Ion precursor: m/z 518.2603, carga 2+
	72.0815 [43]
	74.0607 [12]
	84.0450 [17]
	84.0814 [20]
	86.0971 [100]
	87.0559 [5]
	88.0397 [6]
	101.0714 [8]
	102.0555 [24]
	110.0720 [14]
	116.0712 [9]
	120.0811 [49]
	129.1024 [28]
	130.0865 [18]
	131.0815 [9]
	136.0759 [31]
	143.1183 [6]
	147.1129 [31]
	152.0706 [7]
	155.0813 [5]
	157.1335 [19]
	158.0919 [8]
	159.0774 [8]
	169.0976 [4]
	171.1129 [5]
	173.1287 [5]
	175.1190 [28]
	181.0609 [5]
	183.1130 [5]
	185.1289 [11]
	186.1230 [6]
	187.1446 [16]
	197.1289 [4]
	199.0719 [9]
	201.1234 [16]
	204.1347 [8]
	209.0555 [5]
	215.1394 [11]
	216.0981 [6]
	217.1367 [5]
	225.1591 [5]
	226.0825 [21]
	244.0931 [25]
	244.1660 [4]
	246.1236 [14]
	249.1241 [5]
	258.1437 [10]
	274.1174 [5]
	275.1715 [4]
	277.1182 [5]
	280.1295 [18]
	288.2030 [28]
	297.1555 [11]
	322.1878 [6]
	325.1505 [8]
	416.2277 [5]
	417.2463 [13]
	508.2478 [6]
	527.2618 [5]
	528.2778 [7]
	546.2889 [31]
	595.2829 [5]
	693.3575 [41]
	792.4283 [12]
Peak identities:
  175.1190 y1 +R
  288.2030 y2 +L
  417.2463 y3 +E
  546.2889 y4 +E
  693.3575 y5 +F
  792.4283 y6 +V
  244.0931 b2 +EN
  158.0919 y1-NH3
  528.2778 y4-H2O
  226.0825 b2-H2O
  325.1505 b3-H2O
  102.0555 a1
  216.0981 a2
  249.1241 internal FE-CO
  277.1182 internal FE
  72.0815 immonium V
  84.0450 immonium E-H2O
  86.0971 immonium L/I
  87.0559 immonium N
  120.0811 immonium F
Best match: ENVFEELR
ID confidence: high, 99%
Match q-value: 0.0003 | Protein match: Chromatin-remodeling complex ATPase chain isw-1 (isw-1, P41877) | Taxon: Caenorhabditis elegans | Measured neutral mass: 1034.506 Da

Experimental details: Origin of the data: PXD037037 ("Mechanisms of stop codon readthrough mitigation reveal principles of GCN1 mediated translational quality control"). The study's record names Caenorhabditis elegans and Homo sapiens. The proteins underwent trypsin digestion. For these measurements the instrument was Q Exactive HF and fragmentation was done by HCD.